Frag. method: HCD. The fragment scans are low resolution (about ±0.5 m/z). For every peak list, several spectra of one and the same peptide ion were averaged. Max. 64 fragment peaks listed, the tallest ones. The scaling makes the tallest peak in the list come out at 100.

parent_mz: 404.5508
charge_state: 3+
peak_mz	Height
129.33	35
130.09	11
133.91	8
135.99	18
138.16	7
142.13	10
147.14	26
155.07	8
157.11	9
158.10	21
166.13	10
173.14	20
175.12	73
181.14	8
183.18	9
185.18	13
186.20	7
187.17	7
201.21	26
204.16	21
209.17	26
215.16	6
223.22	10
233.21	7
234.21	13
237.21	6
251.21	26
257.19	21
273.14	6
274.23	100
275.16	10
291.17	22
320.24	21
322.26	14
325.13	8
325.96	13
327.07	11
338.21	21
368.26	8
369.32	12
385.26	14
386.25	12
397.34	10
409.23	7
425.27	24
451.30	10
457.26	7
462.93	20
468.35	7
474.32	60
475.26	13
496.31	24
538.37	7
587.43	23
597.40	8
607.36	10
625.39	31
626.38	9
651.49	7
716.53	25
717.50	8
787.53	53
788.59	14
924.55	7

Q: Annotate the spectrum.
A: y2 = 274.23; b2 or y1 = 175.12; y4 = 474.32; y7 = 787.53; b6 = 625.39; a2 = 147.14; y6 = 716.53; b4 = 425.27; b5 = 496.31; y5 = 587.43; y2-NH3 = 257.19; y1-NH3 or b2-NH3 = 158.10; y8^2+ = 462.93; y3-H2O or y7-H2O^2+ = 385.26; y7 M+1 = 788.59; y4 M+1 = 475.26; b6-H2O = 607.36; b2-H2O or y1-H2O = 157.11; b6 M+1 = 626.38; y6 M+1 = 717.50; y4-NH3 = 457.26; y8 = 924.55

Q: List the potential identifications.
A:
1) SSLHAEIAEVR | 99%

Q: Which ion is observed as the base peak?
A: mz=274.23; ion=y2; description=the last 2 residues (VR), charge 1+